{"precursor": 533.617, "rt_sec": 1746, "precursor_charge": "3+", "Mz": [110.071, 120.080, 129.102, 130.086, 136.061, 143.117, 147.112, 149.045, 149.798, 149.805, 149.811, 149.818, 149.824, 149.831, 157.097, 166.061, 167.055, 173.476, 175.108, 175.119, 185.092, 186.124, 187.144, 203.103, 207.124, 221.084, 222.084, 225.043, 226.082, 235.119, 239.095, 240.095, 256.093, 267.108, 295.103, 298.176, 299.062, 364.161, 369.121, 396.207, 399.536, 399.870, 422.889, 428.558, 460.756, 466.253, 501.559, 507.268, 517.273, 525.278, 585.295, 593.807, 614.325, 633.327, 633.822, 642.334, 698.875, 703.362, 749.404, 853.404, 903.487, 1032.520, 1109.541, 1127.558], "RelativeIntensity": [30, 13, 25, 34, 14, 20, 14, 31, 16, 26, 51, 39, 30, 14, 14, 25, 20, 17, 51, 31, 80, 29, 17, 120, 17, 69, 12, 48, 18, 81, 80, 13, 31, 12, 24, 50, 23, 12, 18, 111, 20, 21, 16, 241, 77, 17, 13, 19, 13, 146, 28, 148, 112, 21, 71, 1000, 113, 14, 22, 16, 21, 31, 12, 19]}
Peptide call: TTIPHESLGRFGAGR
Conf.: 99%
Close rivals: nothing close
Theoretical neutral mass: 1597.8325 Da
Explained intensity: 69%
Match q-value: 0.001
Neutral mass: 1597.829 Da
Order taken from the database: S7-R10, F11-G14
Fragment matches:
ion	m/z
imm(H)	110.071
imm(F)	120.080
a2	175.108
y1	175.119
b2-H2O	185.092
b2	203.103
internal-PH-CO	207.124
internal-PH	235.119
internal-HE	267.108
b3-H2O	298.176
internal-PHE	364.161
y12+++	428.558
y9++	460.756
y13+++	466.253
y5	507.268
y10++	525.278
y11-NH3++	585.295
y11++	593.807
y12-H2O++	633.327
y12-NH3++	633.822
y12++	642.334
y13++	698.875
y7-NH3	703.362
y14++	749.404
y9-NH3	903.487
y10-NH3	1032.520

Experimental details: This sample is of Alicyclobacillus acidoterrestris origin. Cleavage enzyme: trypsin. The peptide ions were fragmented by HCD; the mass spectrometer was Q Exactive HF.